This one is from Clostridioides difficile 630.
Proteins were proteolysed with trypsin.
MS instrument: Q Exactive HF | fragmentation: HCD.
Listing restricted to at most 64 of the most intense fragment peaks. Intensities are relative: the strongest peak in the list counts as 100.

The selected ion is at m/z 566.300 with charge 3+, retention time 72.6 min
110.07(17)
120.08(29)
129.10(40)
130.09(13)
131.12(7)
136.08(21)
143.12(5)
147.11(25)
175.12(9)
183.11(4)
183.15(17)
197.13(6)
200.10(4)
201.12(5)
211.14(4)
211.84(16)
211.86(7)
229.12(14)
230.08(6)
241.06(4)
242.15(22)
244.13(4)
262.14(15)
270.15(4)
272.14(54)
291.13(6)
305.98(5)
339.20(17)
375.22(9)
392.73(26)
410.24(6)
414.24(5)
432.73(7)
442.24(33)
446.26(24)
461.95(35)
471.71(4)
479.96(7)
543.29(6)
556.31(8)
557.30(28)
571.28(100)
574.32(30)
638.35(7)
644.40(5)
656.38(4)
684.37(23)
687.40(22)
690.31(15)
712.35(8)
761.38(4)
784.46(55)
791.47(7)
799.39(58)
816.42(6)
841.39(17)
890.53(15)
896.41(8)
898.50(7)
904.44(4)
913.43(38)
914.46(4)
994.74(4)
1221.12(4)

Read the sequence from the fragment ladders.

Neutral mass 1695.878 Da (precursor m/z 566.300, 3+).

y ladder, read from the C-terminal end, beginning with water plus a proton (19.018):
y1 147.11: +128.09 = K
y2 262.14: +115.03 = D
y3 375.22: +113.08 = L/I
y4 446.26: +71.04 = A
y5 574.32: +128.06 = Q
y6 687.40: +113.08 = L/I
y7 784.46: +97.06 = P
y8 898.50: +114.04 = N
Mass difference, last y ion to MH+: 798.39 = a gap, not read here

b ladder, read from the N-terminal end, beginning with a proton (1.007):
b2 272.14: +271.13 = a gap, perhaps D + R
b4 442.24: +170.10 = a gap, perhaps A + V, or G + L/I
b5 571.28: +129.04 = E
b6 684.37: +113.09 = L/I
b7 799.39: +115.02 = D
b8 913.43: +114.04 = N

Together the steps give [271.13 Da][170.10 Da]ELDNPLQALDK, with each open stretch written as its mass. Mass does not tell L from I, so L stands for either.

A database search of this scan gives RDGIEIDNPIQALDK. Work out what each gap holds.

RD accounts for the 271.13 gap (calc. 271.128).
GI accounts for the 170.10 gap (calc. 170.106).
The peptide's calculated mass is 1695.879 Da.

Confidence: high
Ion assignments: 147.11 [y1+ +K], 262.14 [y2+ +D], 375.22 [y3+ +L], 446.26 [y4+ +A], 574.32 [y5+ +Q], 687.40 [y6+ +I], 784.46 [y7+ +P], 392.73 [y7++], 898.50 [y8+ +N], 272.14 [b2+ +RD], 442.24 [b4+ +GI], 571.28 [b5+ +E], 684.37 [b6+ +I], 799.39 [b7+ +D], 913.43 [b8+ +N], 129.10 [y1-H2O+], 130.09 [y1-NH3+], 244.13 [y2-H2O+], 556.31 [y5-H2O+], 557.30 [y5-NH3+], 896.41 [b8-NH3+], 414.24 [a4+], 543.29 [a5+], 656.38 [a6+], 183.15 [int PI-CO], 200.10 [int QA], 201.12 [int ID-CO], 211.14 [int PI], 229.12 [int ID], 230.08 [int DN], 242.15 [int IQ], 339.20 [int PIQ], 410.24 [int PIQA], 638.35 [int PIQALD]